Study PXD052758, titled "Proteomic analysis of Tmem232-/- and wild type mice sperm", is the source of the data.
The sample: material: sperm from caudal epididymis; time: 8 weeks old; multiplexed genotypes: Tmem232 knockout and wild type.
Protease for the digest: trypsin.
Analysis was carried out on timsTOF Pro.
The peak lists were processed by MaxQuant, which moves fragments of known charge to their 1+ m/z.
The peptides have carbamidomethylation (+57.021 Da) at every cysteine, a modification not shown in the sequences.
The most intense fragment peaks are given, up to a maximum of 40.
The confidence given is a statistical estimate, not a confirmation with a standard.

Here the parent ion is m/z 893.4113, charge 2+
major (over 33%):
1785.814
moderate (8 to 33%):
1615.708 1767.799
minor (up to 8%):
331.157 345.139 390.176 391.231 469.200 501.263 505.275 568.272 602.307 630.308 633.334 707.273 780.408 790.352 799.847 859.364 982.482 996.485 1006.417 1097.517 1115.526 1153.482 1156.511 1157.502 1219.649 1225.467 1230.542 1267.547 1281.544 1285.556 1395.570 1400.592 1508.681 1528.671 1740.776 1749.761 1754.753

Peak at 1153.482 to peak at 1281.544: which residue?
Difference 128.062, in line with glutamine (Q) (residue mass 128.059).

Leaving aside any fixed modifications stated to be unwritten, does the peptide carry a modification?
None to report.

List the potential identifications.
1) GISKDECSEFQNLMK (0.99)

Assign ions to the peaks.
391.231 y3, 505.275 y4, 633.334 y5, 780.408 y6, 996.485 y8, 1156.511 y9, 1285.556 y10, 1400.592 y11, 1528.671 y12, 1615.708 y13, 501.263 b5, 630.308 b6, 790.352 b7, 1006.417 b9, 1153.482 b10, 1281.544 b11, 1395.570 b12, 1508.681 b13, 1267.547 y10-H2O, 799.847 y13-NH3^2+, 859.364 b8-H2O, 1785.814 prec, 390.176 internal FQN

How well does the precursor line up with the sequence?
m/z calculated: 893.4109. Resulting error: +0.4 ppm.